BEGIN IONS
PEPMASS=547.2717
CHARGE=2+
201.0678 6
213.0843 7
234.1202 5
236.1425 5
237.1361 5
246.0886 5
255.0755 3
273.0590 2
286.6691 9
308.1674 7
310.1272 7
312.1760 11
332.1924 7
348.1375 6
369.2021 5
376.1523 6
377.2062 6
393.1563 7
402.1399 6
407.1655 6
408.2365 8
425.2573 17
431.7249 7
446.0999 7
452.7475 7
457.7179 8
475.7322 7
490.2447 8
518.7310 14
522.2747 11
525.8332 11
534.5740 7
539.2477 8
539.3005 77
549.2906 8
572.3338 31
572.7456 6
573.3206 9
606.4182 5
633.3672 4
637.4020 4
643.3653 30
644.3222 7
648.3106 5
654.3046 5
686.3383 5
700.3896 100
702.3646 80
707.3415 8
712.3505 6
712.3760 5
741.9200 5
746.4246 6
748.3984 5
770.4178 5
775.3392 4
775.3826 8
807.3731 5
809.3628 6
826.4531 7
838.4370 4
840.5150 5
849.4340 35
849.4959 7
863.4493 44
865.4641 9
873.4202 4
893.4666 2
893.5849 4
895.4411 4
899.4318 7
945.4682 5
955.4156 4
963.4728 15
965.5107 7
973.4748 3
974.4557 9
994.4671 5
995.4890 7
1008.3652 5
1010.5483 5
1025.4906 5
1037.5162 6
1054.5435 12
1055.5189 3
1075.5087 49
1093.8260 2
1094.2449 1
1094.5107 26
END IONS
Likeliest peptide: ETYGAFLHR - near certain
PTMs: none
Elemental formula: C50H72N14O14
Calculated monoisotopic mass: 1092.5352 Da
Error: -5.8 ppm
Share of listed intensity explained: 27%
Bonds covered: 6 of 8
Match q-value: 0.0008
Residues the ladder does not order: E1-T2, H8-R9
Peak annotations: 312.18 = y2, 425.26 = y3, 572.33 = y4, 286.67 = y4++, 643.37 = y5, 700.39 = y6, 863.45 = y7, 408.24 = y3-NH3, 213.08 = b2-H2O, 376.15 = b3-H2O

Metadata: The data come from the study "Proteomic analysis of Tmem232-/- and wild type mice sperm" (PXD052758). The specimen is from Mus musculus. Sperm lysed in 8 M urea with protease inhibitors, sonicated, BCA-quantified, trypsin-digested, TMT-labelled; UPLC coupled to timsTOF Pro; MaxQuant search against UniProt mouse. Conditions of this sample: material: sperm from caudal epididymis; time: 8 weeks old; multiplexed genotypes: Tmem232 knockout and wild type. Digested with trypsin. Mass spectrometer: timsTOF Pro. The peak lists were processed by MaxQuant, which moves fragments of known charge to their 1+ m/z.